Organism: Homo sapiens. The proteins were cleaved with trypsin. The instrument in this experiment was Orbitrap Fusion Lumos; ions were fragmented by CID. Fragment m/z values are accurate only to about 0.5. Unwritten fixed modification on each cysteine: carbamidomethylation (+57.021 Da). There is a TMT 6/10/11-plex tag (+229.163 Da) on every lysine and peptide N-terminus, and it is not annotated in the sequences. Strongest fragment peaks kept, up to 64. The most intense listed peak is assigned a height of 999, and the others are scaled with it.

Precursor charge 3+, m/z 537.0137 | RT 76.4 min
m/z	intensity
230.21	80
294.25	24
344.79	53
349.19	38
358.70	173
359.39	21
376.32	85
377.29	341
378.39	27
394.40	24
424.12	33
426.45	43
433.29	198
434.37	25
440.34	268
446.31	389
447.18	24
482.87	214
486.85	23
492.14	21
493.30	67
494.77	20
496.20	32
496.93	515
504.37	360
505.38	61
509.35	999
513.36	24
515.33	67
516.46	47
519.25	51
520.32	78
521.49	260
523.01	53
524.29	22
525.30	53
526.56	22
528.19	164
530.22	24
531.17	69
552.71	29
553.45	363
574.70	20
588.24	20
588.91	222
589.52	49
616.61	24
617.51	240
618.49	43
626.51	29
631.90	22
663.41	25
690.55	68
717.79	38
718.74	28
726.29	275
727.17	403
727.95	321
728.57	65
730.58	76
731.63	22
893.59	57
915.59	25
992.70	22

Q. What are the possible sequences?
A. KEYLIAGK
Assignment confidence: firm
Could also be: none in contention

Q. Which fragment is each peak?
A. 358.70 -> b2^2, 376.32 -> y1, 433.29 -> y2, 434.37 -> y2 13C, 440.34 -> b3^2, 496.93 -> b4^2, 504.37 -> y3, 505.38 -> y3 13C, 553.45 -> b5^2, 588.91 -> b6^2, 617.51 -> y4, 618.49 -> y4 13C, 730.58 -> y5, 731.63 -> y5 13C, 893.59 -> y6, 992.70 -> b4